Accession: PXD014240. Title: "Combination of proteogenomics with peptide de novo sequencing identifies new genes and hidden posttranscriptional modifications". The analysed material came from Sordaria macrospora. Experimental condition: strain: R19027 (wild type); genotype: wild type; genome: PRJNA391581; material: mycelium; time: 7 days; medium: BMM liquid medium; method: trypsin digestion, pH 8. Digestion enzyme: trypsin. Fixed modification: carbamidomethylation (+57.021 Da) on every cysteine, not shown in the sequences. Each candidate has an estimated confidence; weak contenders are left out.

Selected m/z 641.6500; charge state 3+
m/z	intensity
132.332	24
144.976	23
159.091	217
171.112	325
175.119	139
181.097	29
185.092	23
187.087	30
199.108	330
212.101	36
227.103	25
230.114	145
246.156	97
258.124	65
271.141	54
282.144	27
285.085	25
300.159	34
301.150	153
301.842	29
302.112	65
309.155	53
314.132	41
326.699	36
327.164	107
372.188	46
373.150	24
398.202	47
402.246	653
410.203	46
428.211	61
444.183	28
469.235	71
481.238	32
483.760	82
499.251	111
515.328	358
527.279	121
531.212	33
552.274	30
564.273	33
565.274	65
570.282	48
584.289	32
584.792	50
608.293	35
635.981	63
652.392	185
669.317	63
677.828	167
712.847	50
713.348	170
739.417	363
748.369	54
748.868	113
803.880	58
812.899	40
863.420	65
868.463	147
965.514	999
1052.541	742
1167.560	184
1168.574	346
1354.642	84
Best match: TPTQAAWDSPESHIGVAR
Confidence: 0.99
Chemical formula: C83H127N25O28 | Calculated monoisotopic mass: 1921.9282 Da | Mass error: -0.0 ppm | Cleavages seen: 15 of 17
Peak labels: {"y_1": 175.119, "y_2": 246.156, "y_4": 402.246, "y_5": 515.328, "y_6": 652.392, "y_6^2+": 326.699, "y_7": 739.417, "y_8": 868.463, "y_9": 965.514, "y_10": 1052.541, "y_11": 1167.560, "y_11^2+": 584.289, "y_13^2+": 712.847, "y_14^2+": 748.369, "b_2": 199.108, "b_3": 300.159, "b_4": 428.211, "b_5": 499.251, "b_6": 570.282, "y_15-17^2+": 803.880, "b_2-18": 181.097, "b_3-18": 282.144, "b_4-18": 410.203, "b_5-18": 481.238, "b_6-18": 552.274, "a_2": 171.112, "p-17^3+": 635.981, "int. SP": 185.092, "int. TQ-18": 212.101, "int. PE": 227.103, "int. TQ": 230.114, "int. AW": 258.124, "int. QAA": 271.141, "int. TQA": 301.150, "int. WD": 302.112, "int. PTQ-18": 309.155, "int. SPE": 314.132, "int. PTQ": 327.164, "int. TQAA": 372.188, "int. AWD": 373.150, "int. PTQA": 398.202, "int. PESHI": 564.273, "Imm-W": 159.091}